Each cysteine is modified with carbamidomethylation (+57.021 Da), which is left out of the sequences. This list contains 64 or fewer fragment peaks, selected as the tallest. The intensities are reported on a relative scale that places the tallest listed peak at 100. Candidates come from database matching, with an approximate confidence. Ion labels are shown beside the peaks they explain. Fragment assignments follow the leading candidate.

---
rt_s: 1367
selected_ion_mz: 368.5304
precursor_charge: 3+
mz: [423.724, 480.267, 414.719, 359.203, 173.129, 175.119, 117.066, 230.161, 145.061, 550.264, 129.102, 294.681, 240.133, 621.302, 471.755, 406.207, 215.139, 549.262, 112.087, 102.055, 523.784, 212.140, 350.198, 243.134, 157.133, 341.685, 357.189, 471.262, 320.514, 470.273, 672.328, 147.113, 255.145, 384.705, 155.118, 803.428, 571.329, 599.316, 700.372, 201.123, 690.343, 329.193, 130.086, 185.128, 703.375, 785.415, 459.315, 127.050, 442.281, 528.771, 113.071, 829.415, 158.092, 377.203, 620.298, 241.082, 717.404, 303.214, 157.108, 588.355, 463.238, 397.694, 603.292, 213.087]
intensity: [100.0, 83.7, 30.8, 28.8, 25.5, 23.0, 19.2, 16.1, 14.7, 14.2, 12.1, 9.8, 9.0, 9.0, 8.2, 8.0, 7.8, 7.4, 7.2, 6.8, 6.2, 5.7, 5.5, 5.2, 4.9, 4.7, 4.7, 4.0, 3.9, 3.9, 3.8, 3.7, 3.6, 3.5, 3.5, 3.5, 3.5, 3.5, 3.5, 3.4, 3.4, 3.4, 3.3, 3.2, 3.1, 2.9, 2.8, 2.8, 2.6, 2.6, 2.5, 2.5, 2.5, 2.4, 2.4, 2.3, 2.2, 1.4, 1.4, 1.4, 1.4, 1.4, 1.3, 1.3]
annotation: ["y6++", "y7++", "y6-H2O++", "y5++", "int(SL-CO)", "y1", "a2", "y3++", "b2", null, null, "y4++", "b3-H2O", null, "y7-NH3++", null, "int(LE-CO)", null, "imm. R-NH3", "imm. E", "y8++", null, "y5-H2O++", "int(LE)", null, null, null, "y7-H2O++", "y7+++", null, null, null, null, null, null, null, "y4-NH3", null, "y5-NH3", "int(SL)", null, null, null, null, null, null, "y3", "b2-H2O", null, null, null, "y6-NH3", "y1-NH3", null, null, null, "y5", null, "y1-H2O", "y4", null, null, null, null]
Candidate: GSLEEEKRR (prob. 99%)
Calculated mass: 1102.5731 Da
Error: -3.4 ppm
Matched intensity: 76%

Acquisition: Source organism: Homo sapiens. Digestion of the proteins employed trypsin. For these spectra the fragmentation method was HCD.